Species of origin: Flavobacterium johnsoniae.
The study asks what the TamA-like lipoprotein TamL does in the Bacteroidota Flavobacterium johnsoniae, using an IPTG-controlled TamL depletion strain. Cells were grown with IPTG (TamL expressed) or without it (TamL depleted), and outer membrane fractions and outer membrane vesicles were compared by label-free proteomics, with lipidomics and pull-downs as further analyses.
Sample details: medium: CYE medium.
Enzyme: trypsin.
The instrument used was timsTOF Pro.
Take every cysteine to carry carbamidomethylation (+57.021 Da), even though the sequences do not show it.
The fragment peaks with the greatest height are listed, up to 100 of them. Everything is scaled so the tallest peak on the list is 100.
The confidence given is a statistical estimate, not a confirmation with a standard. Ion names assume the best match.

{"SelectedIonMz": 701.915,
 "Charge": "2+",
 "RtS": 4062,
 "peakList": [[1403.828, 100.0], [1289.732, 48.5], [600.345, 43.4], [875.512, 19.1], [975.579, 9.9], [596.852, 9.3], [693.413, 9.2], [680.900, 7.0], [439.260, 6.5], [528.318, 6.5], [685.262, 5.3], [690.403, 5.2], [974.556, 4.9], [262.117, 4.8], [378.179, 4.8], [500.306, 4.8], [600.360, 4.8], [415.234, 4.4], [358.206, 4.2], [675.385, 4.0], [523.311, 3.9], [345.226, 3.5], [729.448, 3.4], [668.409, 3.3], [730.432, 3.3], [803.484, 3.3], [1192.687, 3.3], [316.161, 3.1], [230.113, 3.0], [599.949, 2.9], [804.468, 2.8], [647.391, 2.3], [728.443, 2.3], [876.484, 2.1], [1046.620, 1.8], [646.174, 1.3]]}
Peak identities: 1289.732 y12, 600.345 y6, 875.512 y8, 596.852 y11++, 693.413 parent-NH3++, 528.318 b5, 415.234 int PFAV, 358.206 b3, 675.385 b6, 523.311 y10++, 345.226 y3, 803.484 b7, 1192.687 y11, 647.391 a6, 728.443 y7
Plausible peptides:
#1 IPFAVFKPTGLGR	near certain
Elemental formula: C68H107N17O15
Calculated monoisotopic mass: 1401.8133 Da
Bonds covered: 7 of 12
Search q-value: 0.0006
Specificity: one end was not made by the enzyme
Residues the ladder does not order: A4-V5, P8-G10, L11-R13